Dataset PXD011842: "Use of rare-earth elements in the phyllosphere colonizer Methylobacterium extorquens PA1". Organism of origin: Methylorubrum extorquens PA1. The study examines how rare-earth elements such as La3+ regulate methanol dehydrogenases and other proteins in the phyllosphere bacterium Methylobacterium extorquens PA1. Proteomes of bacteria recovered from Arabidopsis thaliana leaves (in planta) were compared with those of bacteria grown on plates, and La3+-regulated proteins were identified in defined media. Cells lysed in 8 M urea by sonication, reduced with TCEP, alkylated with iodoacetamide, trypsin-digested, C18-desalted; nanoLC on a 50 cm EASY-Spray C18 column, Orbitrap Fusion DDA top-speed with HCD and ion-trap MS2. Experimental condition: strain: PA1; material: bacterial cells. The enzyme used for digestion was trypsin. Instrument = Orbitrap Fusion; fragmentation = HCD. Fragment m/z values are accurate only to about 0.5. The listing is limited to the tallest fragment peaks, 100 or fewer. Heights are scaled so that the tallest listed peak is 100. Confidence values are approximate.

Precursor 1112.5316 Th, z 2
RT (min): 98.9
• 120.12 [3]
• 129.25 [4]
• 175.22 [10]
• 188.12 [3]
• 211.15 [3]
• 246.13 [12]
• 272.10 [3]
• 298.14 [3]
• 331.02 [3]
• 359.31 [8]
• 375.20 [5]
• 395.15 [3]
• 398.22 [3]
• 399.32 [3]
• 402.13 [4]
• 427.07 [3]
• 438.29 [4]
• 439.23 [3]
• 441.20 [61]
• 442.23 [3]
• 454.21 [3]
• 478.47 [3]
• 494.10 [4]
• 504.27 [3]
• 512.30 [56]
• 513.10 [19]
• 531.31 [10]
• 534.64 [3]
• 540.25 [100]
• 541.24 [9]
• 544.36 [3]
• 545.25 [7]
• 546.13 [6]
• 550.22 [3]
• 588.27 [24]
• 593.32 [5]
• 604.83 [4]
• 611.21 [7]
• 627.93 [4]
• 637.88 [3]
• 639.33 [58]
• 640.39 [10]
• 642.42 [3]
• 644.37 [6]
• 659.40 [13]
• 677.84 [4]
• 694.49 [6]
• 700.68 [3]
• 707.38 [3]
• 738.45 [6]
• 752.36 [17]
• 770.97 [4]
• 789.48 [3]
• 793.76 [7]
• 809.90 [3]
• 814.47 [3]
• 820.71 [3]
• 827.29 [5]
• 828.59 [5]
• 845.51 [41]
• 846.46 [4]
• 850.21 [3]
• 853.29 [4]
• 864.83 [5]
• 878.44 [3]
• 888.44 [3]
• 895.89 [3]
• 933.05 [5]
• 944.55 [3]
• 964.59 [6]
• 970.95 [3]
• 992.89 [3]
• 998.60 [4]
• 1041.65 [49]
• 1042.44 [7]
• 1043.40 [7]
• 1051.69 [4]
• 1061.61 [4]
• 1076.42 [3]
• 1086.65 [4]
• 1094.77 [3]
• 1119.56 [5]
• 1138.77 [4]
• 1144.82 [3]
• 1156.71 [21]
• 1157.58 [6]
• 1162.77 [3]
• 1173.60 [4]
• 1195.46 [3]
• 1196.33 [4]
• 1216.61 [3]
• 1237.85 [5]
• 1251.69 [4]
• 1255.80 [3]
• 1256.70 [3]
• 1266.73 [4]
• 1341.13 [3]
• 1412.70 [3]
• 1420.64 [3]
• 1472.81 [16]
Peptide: (pyro)-QVDDVVLGC(cam)VDPVGEAGGDIAR
Est. probability: 99%
Next best: none
Mods: cyclisation to pyroglutamate on the N-terminus and carbamidomethylation on C9
Formula: C93H150N26O35S
Calculated mass: 2223.0478 Da
Mass error: +0.4 ppm
Intensity explained: 64%
Cleavages seen: 16 of 21
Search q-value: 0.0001
Residues whose order the peaks leave open: Q1-V2, G8-C9, G14-E15, G18-D19
Assigned peaks:
175.22 → y1+
246.13 → y2+
359.31 → y3+
531.31 → y5+
588.27 → y6+
659.40 → y7+
845.51 → y9+
944.55 → y10+
1041.65 → y11+
1156.71 → y12+
1255.80 → y13+
1472.81 → y15+
211.15 → b2+
441.20 → b4+
540.25 → b5+
639.33 → b6+
752.36 → b7+
642.42 → y7-NH3+
298.14 → a3+
512.30 → a5+ or y11-H2O++
442.23 → b4+ isotope
541.24 → b5+ isotope
640.39 → b6+ isotope
846.46 → y9+ isotope
1157.58 → y12+ isotope
1256.70 → y13+ isotope